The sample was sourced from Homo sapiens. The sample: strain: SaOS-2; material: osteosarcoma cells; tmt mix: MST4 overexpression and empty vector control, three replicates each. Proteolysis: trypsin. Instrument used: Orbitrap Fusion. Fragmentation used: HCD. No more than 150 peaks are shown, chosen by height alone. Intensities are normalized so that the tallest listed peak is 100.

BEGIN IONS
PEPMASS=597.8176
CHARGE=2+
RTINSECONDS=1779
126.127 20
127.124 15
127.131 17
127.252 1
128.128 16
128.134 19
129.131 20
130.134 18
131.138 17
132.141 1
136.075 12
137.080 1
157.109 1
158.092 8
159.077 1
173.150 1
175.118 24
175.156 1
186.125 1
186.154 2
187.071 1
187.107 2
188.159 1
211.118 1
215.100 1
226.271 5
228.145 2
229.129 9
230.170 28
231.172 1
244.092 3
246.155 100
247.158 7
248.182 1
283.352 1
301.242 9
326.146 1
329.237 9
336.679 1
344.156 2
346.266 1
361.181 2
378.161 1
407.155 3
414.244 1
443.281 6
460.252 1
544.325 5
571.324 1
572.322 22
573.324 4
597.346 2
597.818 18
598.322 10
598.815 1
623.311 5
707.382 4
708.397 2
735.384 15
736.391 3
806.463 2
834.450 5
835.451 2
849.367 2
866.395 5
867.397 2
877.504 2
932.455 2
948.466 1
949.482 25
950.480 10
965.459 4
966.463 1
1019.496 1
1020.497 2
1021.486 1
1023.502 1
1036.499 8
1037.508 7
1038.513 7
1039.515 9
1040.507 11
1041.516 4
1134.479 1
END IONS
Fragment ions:
* 175.118 = y1
* 246.155 = y2
* 361.181 = y3
* 460.252 = y4
* 623.311 = y5
* 866.395 = y7
* 329.237 = b1
* 443.281 = b2
* 572.322 = b3
* 735.384 = b4
* 834.450 = b5
* 949.482 = b6
* 157.109 = y1-H2O
* 158.092 = y1-NH3
* 228.145 = y2-H2O
* 229.129 = y2-NH3
* 344.156 = y3-NH3
* 849.367 = y7-NH3
* 932.455 = b6-NH3
* 301.242 = a1
* 544.325 = a3
* 806.463 = a5
* 597.818 = precursor^2
* 159.077 = int(DA-CO)
* 187.071 = int(DA)
* 187.107 = int(VD-CO)
* 215.100 = int(VD)
* 244.092 = int(NE)
* 378.161 = int(YVD)
* 407.155 = int(NEY)
* 136.075 = imm. Y
* 230.170 = intact tag
* 126.127 = reporter ion
* 127.124 = reporter ion
* 127.131 = reporter ion
* 128.128 = reporter ion
* 128.134 = reporter ion
* 129.131 = reporter ion
* 130.134 = reporter ion
* 131.138 = reporter ion
* 132.141 = reporter ion 13C
* 137.080 = imm. Y 13C
* 231.172 = intact tag 13C
* 247.158 = y2 13C
* 573.324 = b3 13C
* 598.322 = precursor^2 13C
* 736.391 = b4 13C
* 835.451 = b5 13C
* 867.397 = y7 13C
* 950.480 = b6 13C
Hits:
1. [TMT6plex]-VNEYVDAR | high, 99%
Modifications: a TMT 6/10/11-plex tag on the N-terminus; Matched intensity: 85%; Bond coverage: 7 of 7; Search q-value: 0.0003; Precursor neutral mass: 1193.621 Da; Residues whose order the peaks leave open: none